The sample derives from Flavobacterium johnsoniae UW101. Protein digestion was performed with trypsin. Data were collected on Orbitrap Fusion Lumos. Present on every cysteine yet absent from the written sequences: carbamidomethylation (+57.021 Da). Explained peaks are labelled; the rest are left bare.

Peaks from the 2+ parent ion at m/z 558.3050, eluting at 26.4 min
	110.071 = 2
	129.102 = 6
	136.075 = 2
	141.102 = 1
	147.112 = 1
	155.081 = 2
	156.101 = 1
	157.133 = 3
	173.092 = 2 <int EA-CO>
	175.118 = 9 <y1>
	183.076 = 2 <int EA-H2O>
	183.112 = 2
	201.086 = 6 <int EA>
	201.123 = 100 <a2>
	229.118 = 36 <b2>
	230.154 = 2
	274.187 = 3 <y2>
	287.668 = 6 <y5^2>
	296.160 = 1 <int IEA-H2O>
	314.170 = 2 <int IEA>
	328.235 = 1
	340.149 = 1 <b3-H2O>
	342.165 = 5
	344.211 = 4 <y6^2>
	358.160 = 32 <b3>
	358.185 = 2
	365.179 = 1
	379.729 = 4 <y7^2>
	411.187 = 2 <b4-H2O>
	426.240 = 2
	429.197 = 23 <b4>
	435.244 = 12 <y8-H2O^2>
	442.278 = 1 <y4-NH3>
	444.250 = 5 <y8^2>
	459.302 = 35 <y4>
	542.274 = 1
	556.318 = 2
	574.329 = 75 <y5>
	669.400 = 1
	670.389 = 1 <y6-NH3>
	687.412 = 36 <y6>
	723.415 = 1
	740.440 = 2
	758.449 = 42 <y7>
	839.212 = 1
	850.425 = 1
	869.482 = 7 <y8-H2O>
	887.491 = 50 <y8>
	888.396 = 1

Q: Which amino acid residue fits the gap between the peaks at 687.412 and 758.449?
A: The spacing of 71.037 matches alanine (A), whose residue mass is 71.037.

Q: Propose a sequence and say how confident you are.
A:
1) DIEAIN[Deamidated]GKVR 0.99

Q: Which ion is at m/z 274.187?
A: Peak m/z 274.187 -> y2: the last 2 residues (VR), charge 1+.

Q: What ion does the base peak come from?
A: The signal at m/z 201.123 corresponds to a2, namely the first 2 residues (DI), charge 1+, minus CO.

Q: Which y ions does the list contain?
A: y1, y2, y4, y5, y6, y7 and y8.